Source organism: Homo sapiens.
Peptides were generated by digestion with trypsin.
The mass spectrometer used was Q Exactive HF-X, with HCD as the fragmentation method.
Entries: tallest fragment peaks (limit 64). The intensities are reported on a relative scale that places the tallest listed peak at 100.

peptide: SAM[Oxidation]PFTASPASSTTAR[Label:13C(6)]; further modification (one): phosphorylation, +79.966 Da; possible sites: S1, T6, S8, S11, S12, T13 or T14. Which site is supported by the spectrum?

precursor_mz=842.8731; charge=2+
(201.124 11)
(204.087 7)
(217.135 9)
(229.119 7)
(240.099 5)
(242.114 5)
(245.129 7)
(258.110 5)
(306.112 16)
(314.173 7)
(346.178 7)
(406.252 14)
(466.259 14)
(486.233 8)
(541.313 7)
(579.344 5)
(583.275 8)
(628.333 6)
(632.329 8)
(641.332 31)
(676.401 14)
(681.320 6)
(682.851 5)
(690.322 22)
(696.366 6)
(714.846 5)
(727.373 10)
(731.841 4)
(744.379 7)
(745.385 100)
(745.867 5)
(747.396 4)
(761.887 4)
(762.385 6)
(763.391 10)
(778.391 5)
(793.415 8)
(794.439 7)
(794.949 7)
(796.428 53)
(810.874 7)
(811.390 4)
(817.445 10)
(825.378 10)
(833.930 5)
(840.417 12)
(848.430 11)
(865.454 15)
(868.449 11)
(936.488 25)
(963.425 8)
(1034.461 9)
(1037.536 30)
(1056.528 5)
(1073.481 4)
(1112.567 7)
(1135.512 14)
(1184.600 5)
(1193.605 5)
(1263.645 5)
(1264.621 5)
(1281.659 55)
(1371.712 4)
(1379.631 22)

The evidence from y9 at 963.425 and y10 at 1034.461 fits S8 and not T6. The site that agrees with y6 at 628.333 and y8 at 796.428 is S8 and not S11. Placement on S8 fits y6 at 628.333 and y8 at 796.428; placement on S12 does not. The position is S8, as in SAM[Oxidation]PFTAS[Phospho]PASSTTAR[Label:13C(6)].

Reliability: 0.99
Annotated peaks: {"628.333": "y6", "796.428": "y8", "963.425": "y9", "1034.461": "y10", "1135.512": "y11", "1379.631": "y13", "690.322": "y13++", "306.112": "b3", "865.454": "y9-H3PO4", "936.488": "y10-H3PO4", "1037.536": "y11-H3PO4", "1184.600": "y12-H3PO4", "1281.659": "y13-H3PO4", "641.332": "y13-H3PO4++", "681.320": "y13-H2O++", "714.846": "y14-H3PO4++", "242.114": "b3-CH4SO", "486.233": "b5-CH4SO", "810.874": "precursor-CH4SO++", "217.135": "PF-CO internal", "245.129": "PF internal", "346.178": "PFT internal"}